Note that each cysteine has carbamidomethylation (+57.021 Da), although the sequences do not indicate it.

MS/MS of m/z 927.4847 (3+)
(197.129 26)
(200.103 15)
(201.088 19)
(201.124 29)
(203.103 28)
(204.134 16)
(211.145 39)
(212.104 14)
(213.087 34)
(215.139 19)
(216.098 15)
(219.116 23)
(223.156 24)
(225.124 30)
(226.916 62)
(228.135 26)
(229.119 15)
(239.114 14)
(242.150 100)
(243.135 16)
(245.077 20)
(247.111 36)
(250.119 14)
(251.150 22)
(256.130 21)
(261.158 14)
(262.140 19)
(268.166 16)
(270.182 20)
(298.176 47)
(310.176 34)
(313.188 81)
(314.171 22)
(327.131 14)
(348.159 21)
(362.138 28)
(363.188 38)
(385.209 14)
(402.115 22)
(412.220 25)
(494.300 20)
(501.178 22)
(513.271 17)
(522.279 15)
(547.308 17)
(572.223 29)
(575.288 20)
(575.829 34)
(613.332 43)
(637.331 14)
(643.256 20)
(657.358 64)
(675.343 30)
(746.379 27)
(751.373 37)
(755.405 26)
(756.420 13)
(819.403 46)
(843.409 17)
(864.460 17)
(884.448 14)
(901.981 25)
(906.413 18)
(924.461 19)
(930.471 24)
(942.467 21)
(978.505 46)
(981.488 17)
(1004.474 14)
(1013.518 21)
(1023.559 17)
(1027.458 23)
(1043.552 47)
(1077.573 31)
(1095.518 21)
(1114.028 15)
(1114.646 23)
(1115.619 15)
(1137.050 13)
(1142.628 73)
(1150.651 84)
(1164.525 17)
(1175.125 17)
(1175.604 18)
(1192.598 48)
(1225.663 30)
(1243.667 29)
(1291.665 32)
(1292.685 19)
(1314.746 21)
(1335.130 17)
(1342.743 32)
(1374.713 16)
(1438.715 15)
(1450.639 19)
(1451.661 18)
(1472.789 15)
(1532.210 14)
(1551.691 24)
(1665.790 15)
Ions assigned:
y2+ +YK 310.176
y5+ +NNV 637.331
y6+ +N 751.373
y7+ +I 864.460
y8+ +N 978.505
y9+ +V 1077.573
y10+ +D 1192.598
y11+ +V 1291.665
y12+ +M(+15.99) 1438.715
b2+ +TT 203.103
b9+ 930.471
b10+ +L 1043.552
b10++ 522.279
b11+ +V 1142.628
b12+ +T 1243.667
b13+ +V 1342.743
b17++ 901.981
y12-CH4SO+ 1374.713
b3-H2O+ 256.130
b10-H2O++ 513.271
b12-H2O+ 1225.663
b12-H2O++ 613.332
a13+ 1314.746
int VDV 314.171
int TVM(+15.99) 348.159
int M(+15.99)VD 362.138
ID: TTATDIRGNLVTVM(+15.99)VDVNINNNVYK (very strong)
Modifications: oxidation on M14
Mass error: +5.3 ppm
Explained intensity: 29%
Bond coverage: 14 of 24
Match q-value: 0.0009
Residues whose order the peaks leave open: A3-N9, N21-V23, Y24-K25

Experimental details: Enzymatic digestion was performed using trypsin. Measured on Orbitrap Exploris 480 (HCD).